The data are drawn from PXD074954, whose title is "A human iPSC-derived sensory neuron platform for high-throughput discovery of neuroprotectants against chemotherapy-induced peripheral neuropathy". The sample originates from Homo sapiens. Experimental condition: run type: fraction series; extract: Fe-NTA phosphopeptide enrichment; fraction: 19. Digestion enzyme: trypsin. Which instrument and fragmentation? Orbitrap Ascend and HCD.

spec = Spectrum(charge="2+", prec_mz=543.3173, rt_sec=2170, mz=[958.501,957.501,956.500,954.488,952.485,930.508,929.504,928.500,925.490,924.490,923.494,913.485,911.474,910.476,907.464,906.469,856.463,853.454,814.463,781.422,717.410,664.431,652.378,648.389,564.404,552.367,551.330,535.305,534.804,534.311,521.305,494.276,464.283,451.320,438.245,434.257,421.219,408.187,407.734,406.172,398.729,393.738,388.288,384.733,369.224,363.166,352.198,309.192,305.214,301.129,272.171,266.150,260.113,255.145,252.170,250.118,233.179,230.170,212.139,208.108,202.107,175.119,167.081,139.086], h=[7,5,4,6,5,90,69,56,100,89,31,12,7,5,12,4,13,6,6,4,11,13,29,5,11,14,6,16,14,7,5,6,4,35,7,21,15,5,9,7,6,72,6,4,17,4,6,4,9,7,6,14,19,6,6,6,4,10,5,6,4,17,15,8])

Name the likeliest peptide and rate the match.
[+304.2071]-ETLS[-18.0106]PPR
Match confidence: 0.90

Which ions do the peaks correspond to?
175.12  y1+
272.17  y2+
369.22  y3+
438.25  y4+
551.33  y5+
652.38  y6+
434.26  b1+
535.31  b2+
648.39  b3+
717.41  b4+
814.46  b5+
255.15  y2-NH3+
352.20  y3-NH3+
421.22  y4-NH3+
534.31  p-H2O++
534.80  p-NH3++
305.21  cleaved tag

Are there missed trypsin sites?
Missed sites: 0.

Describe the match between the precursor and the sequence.
We calculate m/z 543.3174, so the error is -0.1 ppm.

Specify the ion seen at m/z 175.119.
mz=175.119; ion=y1+; description=the last residue (R), charge 1+